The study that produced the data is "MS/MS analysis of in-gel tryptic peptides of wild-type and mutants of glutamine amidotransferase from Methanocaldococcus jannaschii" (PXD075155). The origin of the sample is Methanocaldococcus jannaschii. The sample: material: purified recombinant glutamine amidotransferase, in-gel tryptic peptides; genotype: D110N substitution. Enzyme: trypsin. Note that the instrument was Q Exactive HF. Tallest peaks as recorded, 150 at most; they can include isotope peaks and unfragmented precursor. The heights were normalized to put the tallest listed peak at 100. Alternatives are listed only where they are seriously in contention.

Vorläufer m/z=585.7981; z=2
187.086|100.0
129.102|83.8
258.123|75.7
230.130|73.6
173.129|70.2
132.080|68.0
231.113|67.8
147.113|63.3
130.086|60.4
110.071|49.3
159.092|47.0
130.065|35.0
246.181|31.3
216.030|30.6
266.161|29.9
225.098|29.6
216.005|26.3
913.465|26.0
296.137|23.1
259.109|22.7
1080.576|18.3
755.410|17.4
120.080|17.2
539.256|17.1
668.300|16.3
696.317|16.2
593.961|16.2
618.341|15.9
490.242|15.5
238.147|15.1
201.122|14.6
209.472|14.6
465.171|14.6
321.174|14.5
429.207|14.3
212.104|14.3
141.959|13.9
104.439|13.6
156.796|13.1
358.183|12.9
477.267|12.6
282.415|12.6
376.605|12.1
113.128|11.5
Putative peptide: AWASHKDEVK [firm, 99%]
PTMs: none; Formula: C52H79N15O16; Theoretical neutral mass: 1169.5829 Da; Precursor mass error: -1.1 ppm; Intensity explained: 43%; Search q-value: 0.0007; Source protein: GMP synthase [glutamine-hydrolyzing] subunit A (guaAA, Q58970); Species: Methanocaldococcus jannaschii; Termini: one end was not made by the enzyme; Order not shown by the fragments: A1-W2, A3-S4, D7-E8
Identified fragments:
| m/z | ion |
|---|---|
| 147.11 | y1+ +K |
| 246.18 | y2+ +V |
| 490.24 | y4+ +DE |
| 618.34 | y5+ +K |
| 755.41 | y6+ +H |
| 913.47 | y8+ +AS |
| 258.12 | b2+ +AW |
| 129.10 | y1-H2O+ |
| 130.09 | y1-NH3+ |
| 230.13 | a2+ |
| 296.14 | int(ASH) |
| 110.07 | H immonium |
| 159.09 | W immonium |